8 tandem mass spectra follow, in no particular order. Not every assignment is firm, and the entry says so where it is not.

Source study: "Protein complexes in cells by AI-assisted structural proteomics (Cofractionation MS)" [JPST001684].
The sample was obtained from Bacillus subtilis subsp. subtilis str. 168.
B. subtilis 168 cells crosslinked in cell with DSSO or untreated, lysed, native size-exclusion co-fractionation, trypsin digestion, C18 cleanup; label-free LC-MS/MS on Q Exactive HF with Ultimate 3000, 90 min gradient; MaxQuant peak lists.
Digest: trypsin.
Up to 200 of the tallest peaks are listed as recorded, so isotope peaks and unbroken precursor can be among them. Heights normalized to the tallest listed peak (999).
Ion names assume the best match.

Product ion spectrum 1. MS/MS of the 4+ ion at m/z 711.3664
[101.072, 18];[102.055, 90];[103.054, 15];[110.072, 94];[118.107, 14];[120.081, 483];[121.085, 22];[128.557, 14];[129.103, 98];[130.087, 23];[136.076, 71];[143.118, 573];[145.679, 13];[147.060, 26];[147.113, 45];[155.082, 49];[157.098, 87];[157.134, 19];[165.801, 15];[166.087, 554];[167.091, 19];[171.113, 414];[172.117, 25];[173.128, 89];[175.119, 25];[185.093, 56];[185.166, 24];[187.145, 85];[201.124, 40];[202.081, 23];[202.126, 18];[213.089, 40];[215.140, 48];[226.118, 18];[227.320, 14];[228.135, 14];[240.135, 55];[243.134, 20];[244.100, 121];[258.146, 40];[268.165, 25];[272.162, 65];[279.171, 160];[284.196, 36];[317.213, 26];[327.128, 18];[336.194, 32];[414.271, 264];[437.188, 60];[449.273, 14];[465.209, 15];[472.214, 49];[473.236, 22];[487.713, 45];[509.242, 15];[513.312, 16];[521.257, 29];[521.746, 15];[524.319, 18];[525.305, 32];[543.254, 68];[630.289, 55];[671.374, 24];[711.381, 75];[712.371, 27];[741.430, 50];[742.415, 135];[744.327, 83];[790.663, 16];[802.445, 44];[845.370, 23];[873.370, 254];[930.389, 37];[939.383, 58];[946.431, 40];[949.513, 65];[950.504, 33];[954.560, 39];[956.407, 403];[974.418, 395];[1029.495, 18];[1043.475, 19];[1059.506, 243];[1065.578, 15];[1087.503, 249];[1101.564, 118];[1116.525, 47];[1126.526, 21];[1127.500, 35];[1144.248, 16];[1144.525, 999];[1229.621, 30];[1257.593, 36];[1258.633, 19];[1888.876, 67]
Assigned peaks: 101.072 = immonium Q | 102.055 = immonium E | 110.072 = immonium H | 120.081 = immonium F | 121.085 = immonium F isotope | 129.103 = y1-H2O | 130.087 = y1-NH3 | 147.113 = y1 | 157.098 = a2 | 185.093 = b2 | 317.213 = y3 | 336.194 = y6^2 | 414.271 = y4 | 525.305 = y5-NH3 | 630.289 = b19^3 | 671.374 = y6 | 742.415 = y7 | 954.560 = y9 | 1888.876 = b19
Sequence: SPFGGGVHTPELHADSLEGLVAQ(+0.98)QPGIK
Confidence: 75%
Also possible: SPFGGGVHTPELHADSLEGLVAQQ(+0.98)PGIK, 10%
Protein's organism: Bacillus subtilis

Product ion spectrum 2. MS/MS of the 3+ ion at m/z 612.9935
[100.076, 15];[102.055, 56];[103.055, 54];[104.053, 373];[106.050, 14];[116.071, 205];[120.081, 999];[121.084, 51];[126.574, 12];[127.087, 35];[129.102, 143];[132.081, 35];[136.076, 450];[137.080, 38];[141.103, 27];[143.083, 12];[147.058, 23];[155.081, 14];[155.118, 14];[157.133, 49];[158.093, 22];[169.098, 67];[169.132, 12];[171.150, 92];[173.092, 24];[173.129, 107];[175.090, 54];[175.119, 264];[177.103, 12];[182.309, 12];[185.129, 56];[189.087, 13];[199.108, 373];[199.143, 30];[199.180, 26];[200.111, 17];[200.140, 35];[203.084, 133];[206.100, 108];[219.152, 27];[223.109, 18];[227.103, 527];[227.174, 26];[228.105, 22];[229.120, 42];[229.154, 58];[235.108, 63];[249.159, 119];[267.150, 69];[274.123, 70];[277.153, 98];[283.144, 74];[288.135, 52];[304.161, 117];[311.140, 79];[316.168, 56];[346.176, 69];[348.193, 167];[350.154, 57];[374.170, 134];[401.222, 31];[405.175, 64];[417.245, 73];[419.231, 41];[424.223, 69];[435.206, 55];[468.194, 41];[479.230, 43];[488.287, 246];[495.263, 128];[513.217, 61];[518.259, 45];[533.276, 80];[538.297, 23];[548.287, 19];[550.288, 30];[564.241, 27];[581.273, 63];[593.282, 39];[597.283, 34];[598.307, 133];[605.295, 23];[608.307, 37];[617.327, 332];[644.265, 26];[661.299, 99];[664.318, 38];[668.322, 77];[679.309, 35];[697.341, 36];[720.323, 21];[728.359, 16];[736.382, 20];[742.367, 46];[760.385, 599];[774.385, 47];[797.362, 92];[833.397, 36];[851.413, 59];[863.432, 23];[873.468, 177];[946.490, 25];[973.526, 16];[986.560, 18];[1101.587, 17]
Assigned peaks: 102.055 = immonium E | 136.076 = immonium Y | 137.080 = immonium Y isotope | 158.093 = y1-NH3 | 173.129 = a2 | 175.119 = y1 | 304.161 = y2 | 346.176 = b3-H2O | 417.245 = y3 | 488.287 = y4 | 518.259 = b5-H2O | 605.295 = b6-H2O | 617.327 = y5 | 736.382 = b7 | 742.367 = y6-H2O | 760.385 = y6 | 833.397 = b8-H2O | 851.413 = b8 | 873.468 = y7 | 946.490 = b9-H2O | 986.560 = y8 | 1101.587 = y9
Sequence: LSYATSLDLLE(+14.02)EAIER
Confidence: 90%
Theoretical neutral mass: 1835.9517 Da
Protein's organism: Bacillus subtilis

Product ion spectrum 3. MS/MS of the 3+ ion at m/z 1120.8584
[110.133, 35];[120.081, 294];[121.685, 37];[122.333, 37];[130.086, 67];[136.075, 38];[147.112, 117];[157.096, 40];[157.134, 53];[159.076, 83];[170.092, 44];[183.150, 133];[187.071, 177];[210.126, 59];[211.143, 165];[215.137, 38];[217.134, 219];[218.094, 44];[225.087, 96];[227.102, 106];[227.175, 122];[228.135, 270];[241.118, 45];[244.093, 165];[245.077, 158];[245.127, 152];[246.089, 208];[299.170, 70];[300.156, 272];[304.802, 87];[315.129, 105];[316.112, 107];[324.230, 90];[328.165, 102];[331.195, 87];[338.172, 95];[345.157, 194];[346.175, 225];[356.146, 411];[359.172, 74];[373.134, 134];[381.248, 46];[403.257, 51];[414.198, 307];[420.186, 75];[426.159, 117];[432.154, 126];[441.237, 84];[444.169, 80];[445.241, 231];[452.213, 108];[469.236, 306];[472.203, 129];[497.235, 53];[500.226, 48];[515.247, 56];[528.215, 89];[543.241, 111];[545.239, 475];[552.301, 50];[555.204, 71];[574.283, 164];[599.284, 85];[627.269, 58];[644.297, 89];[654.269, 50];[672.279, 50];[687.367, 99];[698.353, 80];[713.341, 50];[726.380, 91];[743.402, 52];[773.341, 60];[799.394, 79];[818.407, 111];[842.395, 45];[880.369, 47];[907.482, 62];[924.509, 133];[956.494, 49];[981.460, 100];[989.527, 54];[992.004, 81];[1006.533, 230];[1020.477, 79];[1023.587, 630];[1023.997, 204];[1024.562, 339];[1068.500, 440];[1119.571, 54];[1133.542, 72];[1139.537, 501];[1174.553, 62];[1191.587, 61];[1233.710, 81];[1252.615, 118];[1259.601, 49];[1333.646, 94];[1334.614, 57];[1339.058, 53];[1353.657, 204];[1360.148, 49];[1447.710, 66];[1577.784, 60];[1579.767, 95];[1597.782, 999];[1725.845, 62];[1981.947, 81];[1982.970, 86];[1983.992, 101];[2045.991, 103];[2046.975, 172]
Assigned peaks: 120.081 = immonium F | 130.086 = y1-NH3 | 147.112 = y1 | 159.076 = a2 | 187.071 = b2 | 300.156 = b3 | 403.257 = y3 | 414.198 = b4 | 528.215 = b5-NH3 | 545.239 = b5 | 627.269 = b6-NH3 | 644.297 = b6 | 726.380 = y6 | 773.341 = b7 | 1020.477 = y8 | 1333.646 = y11 | 1577.784 = y13 | 2045.991 = y17
Sequence: DAINMVEAGADEVPEEIMLEAIM(+15.99)FGHEE(+14.02)IK
Confidence: 35%

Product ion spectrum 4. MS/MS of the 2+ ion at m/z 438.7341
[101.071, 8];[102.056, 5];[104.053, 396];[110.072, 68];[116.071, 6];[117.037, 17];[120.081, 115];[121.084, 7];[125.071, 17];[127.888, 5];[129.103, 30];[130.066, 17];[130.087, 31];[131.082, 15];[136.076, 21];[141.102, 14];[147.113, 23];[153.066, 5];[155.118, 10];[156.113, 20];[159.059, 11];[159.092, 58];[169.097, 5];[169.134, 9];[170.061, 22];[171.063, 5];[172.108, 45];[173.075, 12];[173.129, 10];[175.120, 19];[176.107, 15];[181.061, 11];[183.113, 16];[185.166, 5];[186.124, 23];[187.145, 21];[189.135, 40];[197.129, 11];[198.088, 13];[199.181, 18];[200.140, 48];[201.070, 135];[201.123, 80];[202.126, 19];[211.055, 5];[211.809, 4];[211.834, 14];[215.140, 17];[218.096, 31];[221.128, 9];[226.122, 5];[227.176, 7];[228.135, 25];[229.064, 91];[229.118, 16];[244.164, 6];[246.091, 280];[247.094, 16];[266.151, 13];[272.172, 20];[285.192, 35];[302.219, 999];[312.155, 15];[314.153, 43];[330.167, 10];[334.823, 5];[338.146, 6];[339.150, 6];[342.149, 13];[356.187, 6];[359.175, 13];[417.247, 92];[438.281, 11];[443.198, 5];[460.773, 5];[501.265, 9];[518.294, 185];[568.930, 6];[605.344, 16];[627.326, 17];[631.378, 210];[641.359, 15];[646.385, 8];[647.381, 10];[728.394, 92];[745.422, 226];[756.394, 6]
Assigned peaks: 104.053 = immonium M | 172.108 = y1-NH3 | 187.145 = int. IT-CO | 189.135 = y1 | 197.129 = int. IT-H2O | 200.140 = int. NI-CO | 201.123 = int. DI-CO | 202.126 = int. DI-CO isotope | 215.140 = int. IT | 218.096 = a2 | 228.135 = int. NI | 229.064 = b2-NH3 | 229.118 = int. DI | 246.091 = b2 | 247.094 = b2 isotope | 285.192 = y2-NH3 | 302.219 = y2 | 312.155 = int. ITD-H2O | 330.167 = int. ITD | 342.149 = b3-NH3 | 359.175 = b3 | 417.247 = y3 | 443.198 = b4-NH3 | 501.265 = y4-NH3 | 518.294 = y4 | 631.378 = y5 | 728.394 = y6-NH3 | 745.422 = y6
Sequence: MNITDIR(+14.02)
Confidence: 90%
Theoretical neutral mass: 875.4535 Da
Protein's organism: Bacillus subtilis

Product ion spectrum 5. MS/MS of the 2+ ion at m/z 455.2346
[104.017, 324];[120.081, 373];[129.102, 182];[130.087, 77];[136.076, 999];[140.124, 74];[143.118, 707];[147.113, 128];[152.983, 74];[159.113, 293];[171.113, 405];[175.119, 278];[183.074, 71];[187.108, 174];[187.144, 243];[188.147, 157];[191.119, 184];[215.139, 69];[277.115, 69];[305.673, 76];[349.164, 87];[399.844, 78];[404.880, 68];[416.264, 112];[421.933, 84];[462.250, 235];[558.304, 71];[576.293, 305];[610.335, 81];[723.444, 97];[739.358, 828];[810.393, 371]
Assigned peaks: 136.076 = immonium Y | 143.118 = a2 | 171.113 = b2 | 175.119 = y1 | 349.164 = y2 | 462.250 = y3 | 576.293 = y4 | 739.358 = y5 | 810.393 = y6
Sequence: VAYNLC[+71.0371]R
Confidence: 90%
Protein's organism: Bacillus subtilis

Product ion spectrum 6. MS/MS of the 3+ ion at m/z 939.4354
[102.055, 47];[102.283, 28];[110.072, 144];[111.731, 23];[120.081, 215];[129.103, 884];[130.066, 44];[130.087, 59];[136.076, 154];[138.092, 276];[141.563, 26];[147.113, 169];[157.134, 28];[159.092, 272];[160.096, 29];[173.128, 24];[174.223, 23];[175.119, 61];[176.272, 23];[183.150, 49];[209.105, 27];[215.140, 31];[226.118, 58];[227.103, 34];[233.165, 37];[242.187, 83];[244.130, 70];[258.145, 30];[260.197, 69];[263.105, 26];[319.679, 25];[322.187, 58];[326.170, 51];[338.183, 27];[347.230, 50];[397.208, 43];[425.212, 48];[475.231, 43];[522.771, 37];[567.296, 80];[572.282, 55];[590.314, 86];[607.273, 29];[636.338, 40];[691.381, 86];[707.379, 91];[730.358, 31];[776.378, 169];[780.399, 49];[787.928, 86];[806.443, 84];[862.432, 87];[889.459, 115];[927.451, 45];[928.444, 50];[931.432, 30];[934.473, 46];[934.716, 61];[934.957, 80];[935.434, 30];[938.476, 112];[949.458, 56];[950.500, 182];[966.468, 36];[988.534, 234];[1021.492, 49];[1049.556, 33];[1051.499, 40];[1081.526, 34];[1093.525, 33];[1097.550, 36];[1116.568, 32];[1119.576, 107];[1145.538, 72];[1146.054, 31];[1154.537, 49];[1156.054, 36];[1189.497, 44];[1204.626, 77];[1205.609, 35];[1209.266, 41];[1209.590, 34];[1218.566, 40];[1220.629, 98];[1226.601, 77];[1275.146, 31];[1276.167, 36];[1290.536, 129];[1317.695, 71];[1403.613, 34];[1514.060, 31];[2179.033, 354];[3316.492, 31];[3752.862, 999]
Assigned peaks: 102.055 = immonium E | 110.072 = immonium H | 120.081 = immonium F | 136.076 = immonium Y | 159.092 = immonium W | 160.096 = immonium W isotope | 175.119 = y1 | 209.105 = b2 | 322.187 = b3 | 338.183 = y2 | 425.212 = y3 | 572.282 = y4 | 862.432 = b15-NH3^2 | 966.468 = b9-H2O | 1097.550 = b10 | 1189.497 = y9 | 1226.601 = b11 | 1290.536 = y10 | 1403.613 = y11
Sequence: AHILFEDGTIEWLTNEQMDFSYR selected as M+1
Confidence: 98%
Theoretical neutral mass: 2814.2959 Da
Protein's organism: Bacillus subtilis

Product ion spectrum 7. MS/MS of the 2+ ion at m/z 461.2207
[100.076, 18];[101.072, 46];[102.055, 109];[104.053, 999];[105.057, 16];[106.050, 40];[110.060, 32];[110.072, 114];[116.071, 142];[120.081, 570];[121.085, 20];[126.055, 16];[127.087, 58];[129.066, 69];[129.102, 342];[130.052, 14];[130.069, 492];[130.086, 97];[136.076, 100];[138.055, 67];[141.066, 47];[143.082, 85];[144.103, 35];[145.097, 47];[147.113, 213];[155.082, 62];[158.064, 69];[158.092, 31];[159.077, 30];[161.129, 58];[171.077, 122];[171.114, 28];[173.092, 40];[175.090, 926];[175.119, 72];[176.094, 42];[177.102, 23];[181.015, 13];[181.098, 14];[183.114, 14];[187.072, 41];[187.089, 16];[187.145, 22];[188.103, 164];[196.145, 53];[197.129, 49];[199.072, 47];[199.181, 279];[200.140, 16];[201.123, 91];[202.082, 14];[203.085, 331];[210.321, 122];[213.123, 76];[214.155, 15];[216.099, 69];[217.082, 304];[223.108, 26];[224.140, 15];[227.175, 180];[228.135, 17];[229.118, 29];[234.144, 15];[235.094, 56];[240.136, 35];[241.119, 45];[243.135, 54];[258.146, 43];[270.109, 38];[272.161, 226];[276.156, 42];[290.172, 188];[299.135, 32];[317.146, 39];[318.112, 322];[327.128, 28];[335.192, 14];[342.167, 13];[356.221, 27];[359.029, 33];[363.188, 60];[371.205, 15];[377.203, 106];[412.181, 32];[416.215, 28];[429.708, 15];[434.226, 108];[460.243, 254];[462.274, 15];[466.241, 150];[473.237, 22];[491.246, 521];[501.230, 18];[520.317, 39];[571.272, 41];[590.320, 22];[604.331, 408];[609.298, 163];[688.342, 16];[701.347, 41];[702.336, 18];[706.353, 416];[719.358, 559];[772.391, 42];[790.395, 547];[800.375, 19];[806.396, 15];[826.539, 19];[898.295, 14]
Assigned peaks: 104.053 = immonium M | 105.057 = immonium M isotope | 129.102 = y1-H2O | 130.086 = y1-NH3 | 147.113 = y1 | 159.077 = int. AD-CO | 171.114 = int. LG | 175.090 = a2 | 176.094 = a2 isotope | 187.072 = int. AD | 201.123 = int. DL-CO | 202.082 = int. GGS | 203.085 = b2 | 228.135 = int. LGG | 229.118 = int. DL | 272.161 = y2-H2O | 290.172 = y2 | 318.112 = b3 | 377.203 = y3 | 416.215 = y4-H2O | 434.226 = y4 | 473.237 = y5-H2O | 491.246 = y5 | 604.331 = y6 | 701.347 = y7-H2O | 702.336 = y7-NH3 | 719.358 = y7 | 772.391 = y8-H2O | 790.395 = y8
Sequence: MADLGGSE(+14.02)K
Confidence: 85%
Theoretical neutral mass: 920.4273 Da
Protein's organism: Bacillus subtilis

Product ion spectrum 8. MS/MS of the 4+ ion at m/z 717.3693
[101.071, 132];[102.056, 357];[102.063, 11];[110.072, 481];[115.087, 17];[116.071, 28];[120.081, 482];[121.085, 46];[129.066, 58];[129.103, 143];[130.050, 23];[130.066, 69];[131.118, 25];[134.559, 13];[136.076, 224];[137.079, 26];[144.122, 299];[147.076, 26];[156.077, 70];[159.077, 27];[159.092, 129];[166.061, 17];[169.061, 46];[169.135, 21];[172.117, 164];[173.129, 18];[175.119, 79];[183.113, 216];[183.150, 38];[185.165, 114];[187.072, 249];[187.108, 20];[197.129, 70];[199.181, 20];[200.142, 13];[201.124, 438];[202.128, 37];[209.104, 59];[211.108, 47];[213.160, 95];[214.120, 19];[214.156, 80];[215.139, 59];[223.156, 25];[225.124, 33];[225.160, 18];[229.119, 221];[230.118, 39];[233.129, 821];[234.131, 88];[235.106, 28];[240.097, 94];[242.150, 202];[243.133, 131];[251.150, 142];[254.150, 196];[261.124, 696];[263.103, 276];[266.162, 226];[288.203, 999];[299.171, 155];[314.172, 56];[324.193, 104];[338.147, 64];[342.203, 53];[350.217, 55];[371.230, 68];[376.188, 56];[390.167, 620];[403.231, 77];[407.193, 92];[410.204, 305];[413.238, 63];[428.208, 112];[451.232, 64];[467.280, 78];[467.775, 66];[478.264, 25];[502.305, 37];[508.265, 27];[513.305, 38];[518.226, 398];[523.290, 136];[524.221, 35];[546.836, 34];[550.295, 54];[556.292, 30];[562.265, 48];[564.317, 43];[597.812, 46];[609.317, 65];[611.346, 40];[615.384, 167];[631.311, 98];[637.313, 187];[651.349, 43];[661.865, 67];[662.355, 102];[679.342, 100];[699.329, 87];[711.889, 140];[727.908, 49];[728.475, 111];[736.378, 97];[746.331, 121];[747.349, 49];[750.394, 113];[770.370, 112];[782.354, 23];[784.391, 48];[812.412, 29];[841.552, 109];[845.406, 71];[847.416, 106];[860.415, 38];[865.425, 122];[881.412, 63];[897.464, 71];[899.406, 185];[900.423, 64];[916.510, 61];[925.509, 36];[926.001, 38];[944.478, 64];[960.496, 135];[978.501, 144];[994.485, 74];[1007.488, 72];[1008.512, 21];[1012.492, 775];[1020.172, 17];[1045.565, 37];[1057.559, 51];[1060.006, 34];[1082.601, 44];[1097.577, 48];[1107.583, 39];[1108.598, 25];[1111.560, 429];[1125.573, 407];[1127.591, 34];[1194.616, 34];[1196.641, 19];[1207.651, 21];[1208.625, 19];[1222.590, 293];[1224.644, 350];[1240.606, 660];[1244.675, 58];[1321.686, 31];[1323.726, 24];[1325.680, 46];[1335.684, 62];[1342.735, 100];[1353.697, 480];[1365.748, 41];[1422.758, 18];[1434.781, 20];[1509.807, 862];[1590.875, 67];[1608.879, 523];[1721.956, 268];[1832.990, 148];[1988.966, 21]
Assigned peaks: 102.056 = a1 | 136.076 = immonium Y | 137.079 = immonium Y isotope | 159.092 = immonium W | 175.119 = y1 | 201.124 = a2 | 202.128 = a2 isotope | 211.108 = b2-H2O | 229.119 = b2 | 288.203 = y2 | 615.384 = y5 | 845.406 = b8-NH3 | 916.510 = y8 | 1007.488 = b9-H2O | 1240.606 = b22^2
Sequence: EVYAGE(+14.02)KAYNKTGEWLPAETLDVIR
Confidence: 15%
Also possible: E(+14.02)VYAGEKAYNKTGEWLPAETLDVIR, 10%